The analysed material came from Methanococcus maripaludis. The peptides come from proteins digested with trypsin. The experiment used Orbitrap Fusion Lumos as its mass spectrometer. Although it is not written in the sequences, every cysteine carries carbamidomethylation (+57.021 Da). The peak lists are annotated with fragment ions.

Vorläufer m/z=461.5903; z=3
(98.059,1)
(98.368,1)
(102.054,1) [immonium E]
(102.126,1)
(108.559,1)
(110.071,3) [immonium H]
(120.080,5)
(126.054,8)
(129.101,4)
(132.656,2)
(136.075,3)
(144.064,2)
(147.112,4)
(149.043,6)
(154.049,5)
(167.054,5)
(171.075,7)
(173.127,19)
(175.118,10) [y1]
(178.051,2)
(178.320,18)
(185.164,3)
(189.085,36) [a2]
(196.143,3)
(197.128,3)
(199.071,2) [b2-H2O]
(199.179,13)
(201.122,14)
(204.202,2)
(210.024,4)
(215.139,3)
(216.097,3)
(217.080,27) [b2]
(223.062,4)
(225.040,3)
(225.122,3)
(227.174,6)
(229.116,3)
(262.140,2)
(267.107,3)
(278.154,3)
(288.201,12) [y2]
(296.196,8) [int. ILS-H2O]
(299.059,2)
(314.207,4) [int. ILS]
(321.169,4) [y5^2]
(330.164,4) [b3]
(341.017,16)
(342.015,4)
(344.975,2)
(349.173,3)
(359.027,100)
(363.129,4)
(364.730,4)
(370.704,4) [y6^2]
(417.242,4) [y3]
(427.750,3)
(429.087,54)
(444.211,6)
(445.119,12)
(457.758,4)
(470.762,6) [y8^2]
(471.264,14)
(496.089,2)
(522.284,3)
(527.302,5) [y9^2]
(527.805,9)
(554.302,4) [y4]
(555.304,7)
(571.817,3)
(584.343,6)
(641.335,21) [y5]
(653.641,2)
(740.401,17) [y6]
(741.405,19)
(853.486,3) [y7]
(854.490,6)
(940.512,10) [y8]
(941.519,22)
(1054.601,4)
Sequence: SEILSIVSHELR
Conf.: highly likely
PTMs: none
Calculated monoisotopic mass: 1381.7565 Da
Precursor mass error: -5.4 ppm
Backbone bonds with an ion: 10 of 11
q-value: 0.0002